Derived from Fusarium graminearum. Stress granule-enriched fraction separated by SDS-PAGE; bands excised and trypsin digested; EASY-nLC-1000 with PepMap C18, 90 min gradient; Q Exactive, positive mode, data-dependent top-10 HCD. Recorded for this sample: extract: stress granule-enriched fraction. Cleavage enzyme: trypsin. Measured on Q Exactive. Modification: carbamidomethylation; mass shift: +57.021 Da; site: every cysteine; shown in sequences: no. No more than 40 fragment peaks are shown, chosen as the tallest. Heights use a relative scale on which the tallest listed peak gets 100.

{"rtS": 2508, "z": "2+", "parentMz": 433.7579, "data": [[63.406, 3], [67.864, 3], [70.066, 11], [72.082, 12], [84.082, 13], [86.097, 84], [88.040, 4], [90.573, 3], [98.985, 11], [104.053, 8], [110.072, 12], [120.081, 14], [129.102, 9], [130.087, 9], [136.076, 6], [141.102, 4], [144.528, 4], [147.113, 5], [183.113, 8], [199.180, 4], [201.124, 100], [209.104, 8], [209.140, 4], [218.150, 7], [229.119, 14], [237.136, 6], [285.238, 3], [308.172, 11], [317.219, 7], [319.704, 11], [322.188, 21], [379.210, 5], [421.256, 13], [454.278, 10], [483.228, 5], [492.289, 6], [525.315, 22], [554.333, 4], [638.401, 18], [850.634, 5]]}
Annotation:
- y1+ +K, 147.113
- y2+ +A, 218.150
- y3+ +V, 317.219
- y4+ +H, 454.278
- y5+ +A, 525.315
- y6+ +L, 638.401
- y6++, 319.704
- b2+ +DL, 229.119
- y1-H2O+, 129.102
- y1-NH3+, 130.087
- a1+, 88.040
- a2+, 201.124
- internal-AH, 209.104
- internal-HV-CO, 209.140
- internal-HV, 237.136
- internal-AHV, 308.172
- internal-LAH, 322.188
- internal-AHVA, 379.210
- internal-LAHV, 421.256
- imm. V, 72.082
- imm. K-NH3, 84.082
- imm. L/I, 86.097
- imm. H, 110.072
Best candidate: DLLAHVAK [confident, 99%]
PTMs: none
Calculated mass: 865.5022 Da
Mass error: -1.0 ppm
Cleavages seen: 6 of 7
Protein's organism: Gibberella zeae